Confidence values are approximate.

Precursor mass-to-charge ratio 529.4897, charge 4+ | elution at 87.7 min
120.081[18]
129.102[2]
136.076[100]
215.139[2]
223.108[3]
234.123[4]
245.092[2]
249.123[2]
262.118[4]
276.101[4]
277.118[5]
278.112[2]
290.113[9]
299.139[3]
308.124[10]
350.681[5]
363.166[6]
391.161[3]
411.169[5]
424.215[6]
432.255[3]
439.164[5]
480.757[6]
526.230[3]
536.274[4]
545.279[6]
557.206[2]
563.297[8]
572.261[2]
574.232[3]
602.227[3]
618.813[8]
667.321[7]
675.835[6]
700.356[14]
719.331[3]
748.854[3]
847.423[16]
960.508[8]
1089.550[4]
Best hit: YSGMYYNFEIFHMREK
Assignment confidence: 99%
PTMs: none
Elemental formula: C98H135N23O26S2
Precursor error: -4.4 ppm
Intensity explained: 92%
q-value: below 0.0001
From protein: Eukaryotic translation initiation factor 3 subunit B (LOC113494682, A0A7E5VL21)
Position in protein: 422-437
Precursor neutral mass: 2113.930 Da
What each peak is: 120.08: F immonium; 129.10: y1-H2O; 136.08: Y immonium; 223.11: a2; 234.12: y5 3+; 249.12: FE-CO internal; 262.12: NF internal; 276.10: SGM internal; 277.12: FE internal; 278.11: YN internal; 290.11: b3-H2O; 308.12: b3; 350.68: y5 2+; 391.16: NFE internal; 411.17: a4; 424.22: y6 2+; 432.26: y3; 439.16: b4; 480.76: y7 2+; 536.27: y8-H2O 2+; 545.28: y8 2+; 563.30: y4; 574.23: a5; 602.23: b5; 618.81: y9 2+; 667.32: y10-NH3 2+; 675.84: y10 2+; 700.36: y5; 748.85: y11-NH3 2+; 847.42: y6; 960.51: y7; 1089.55: y8

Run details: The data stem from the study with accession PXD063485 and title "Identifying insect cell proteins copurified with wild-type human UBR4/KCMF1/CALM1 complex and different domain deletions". The sample material stems from Trichoplusia ni. Proteins were proteolysed with trypsin. The spectra come from Orbitrap Exploris 480, and fragmentation was by HCD.